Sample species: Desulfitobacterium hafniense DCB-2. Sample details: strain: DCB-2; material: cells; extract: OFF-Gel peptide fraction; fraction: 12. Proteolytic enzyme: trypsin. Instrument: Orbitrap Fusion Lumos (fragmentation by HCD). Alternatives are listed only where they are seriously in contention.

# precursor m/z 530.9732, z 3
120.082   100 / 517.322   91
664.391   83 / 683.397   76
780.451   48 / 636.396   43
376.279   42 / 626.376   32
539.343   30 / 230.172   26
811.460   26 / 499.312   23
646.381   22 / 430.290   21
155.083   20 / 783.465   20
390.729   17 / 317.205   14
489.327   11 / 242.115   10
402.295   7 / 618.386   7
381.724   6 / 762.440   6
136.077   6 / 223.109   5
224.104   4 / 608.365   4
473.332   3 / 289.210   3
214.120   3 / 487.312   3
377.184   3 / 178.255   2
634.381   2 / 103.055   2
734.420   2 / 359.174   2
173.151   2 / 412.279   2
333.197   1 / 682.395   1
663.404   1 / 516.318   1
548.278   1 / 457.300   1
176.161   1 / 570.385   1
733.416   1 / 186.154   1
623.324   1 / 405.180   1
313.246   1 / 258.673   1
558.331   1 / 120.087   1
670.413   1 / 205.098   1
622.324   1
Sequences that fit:
  (tmt)-SLSFFPGSYK(tmt), almost certain
Mass error: +7.4 ppm; Cleavages seen: 9 of 9; Residues whose order the peaks leave open: none
What each peak is: 120.082 = imm(F); 517.322 = b_3; 664.391 = b_4; 683.397 = y_4; 780.451 = y_5; 636.396 = a_4; 376.279 = y_1; 626.376 = y_3; 539.343 = y_2; 230.172 = whole tag; 811.460 = b_5; 499.312 = b_3-H2O; 646.381 = b_4-H2O; 430.290 = b_2; 155.083 = PG internal; 783.465 = a_5; 390.729 = y_5 2+; 317.205 = b_1; 489.327 = a_3; 242.115 = PGS internal; 402.295 = a_2; 381.724 = y_5-H2O 2+; 762.440 = y_5-H2O; 136.077 = imm(Y); 224.104 = PGS-H2O internal; 608.365 = y_3-H2O; 289.210 = a_1; 412.279 = b_2-H2O; 333.197 = y_4-H2O 2+; 405.180 = PGSY internal